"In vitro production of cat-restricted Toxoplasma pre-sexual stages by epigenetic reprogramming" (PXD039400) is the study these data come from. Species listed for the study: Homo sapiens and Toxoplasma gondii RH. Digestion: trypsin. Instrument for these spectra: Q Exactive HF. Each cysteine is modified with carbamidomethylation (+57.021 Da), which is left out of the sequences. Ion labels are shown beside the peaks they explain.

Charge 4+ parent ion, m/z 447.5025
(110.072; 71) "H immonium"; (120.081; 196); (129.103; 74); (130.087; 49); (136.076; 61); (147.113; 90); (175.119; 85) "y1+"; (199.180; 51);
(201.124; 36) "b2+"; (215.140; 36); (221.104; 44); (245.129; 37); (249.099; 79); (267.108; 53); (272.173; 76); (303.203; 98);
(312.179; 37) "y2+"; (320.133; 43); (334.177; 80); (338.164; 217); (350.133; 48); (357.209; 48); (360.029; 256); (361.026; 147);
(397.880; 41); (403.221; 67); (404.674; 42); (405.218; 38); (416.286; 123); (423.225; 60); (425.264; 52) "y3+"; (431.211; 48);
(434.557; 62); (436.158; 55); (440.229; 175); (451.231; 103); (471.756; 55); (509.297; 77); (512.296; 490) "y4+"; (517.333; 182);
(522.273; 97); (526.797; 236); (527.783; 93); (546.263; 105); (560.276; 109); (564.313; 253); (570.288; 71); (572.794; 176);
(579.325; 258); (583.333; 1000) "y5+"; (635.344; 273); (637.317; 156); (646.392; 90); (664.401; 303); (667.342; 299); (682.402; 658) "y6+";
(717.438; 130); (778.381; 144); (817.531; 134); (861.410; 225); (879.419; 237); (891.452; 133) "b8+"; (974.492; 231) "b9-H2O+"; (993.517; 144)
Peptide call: ISLHPEVDTLVASLHR
Chance of being right: 99%
Theoretical neutral mass: 1785.9737 Da
Share of listed intensity explained: 30%
Measured neutral mass: 1785.981 Da